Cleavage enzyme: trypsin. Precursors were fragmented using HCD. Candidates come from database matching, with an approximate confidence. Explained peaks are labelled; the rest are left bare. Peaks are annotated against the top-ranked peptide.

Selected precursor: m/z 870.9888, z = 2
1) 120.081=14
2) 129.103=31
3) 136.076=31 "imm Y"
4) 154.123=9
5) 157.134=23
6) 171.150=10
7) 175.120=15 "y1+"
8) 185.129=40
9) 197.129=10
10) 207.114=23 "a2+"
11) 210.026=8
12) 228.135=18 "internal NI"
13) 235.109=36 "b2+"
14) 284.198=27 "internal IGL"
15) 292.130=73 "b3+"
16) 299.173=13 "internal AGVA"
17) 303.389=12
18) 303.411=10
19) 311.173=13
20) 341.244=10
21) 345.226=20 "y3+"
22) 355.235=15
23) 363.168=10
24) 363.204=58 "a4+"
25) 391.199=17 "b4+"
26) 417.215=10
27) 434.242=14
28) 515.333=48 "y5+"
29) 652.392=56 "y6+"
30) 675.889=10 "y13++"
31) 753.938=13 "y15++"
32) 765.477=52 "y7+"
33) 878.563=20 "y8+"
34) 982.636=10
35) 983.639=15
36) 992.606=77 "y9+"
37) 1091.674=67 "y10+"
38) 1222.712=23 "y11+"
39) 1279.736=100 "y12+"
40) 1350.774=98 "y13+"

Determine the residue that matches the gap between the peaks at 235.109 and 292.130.
For a gap of 57.021, the match is glycine (G), with residue mass 57.021.

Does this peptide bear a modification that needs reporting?
None to report.

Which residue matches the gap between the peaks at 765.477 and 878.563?
Delta = 113.086; match: leucine or isoleucine (L/I) (residue mass 113.084).

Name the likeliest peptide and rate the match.
YAGVAGMVNILHGIGLR
Estimated probability: 99%

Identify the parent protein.
Alpha-aminoadipic semialdehyde synthase, mitochondrial (BEST:CK02318, Q6NP53), residues 187 to 203 (shared; other genes: 1).